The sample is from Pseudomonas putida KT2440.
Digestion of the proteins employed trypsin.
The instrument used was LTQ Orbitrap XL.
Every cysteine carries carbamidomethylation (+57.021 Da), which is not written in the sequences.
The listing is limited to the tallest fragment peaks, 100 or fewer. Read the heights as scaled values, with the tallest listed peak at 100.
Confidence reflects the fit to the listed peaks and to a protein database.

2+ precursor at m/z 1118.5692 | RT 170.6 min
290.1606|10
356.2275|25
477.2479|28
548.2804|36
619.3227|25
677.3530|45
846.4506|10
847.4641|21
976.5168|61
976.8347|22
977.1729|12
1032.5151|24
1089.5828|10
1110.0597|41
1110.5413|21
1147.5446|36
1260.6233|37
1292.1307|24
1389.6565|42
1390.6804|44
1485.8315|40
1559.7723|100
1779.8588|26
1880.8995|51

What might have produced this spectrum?
KQVTGYGLEIDADNIAACVAK (0.99)

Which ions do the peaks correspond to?
m/z 477.2479: y4
m/z 548.2804: y5
m/z 619.3227: y6
m/z 846.4506: y8
m/z 1032.5151: y10
m/z 1147.5446: y11
m/z 1260.6233: y12
m/z 1389.6565: y13
m/z 1559.7723: y15
m/z 1779.8588: y17
m/z 1880.8995: y18
m/z 356.2275: b3
m/z 677.3530: b6
m/z 847.4641: b8
m/z 976.5168: b9
m/z 1089.5828: b10
m/z 1390.6804: b13
m/z 1110.0597: prec-NH3++

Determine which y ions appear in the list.
y4, y5, y6, y8, y10, y11, y12, y13, y15, y17 and y18.

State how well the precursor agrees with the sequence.
With a calculated m/z of 1118.5675, the error comes to +1.5 ppm.

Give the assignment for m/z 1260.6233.
The ion y12 accounts for m/z 1260.6233: the last 12 residues (IDADNIAACVAK), charge 1+.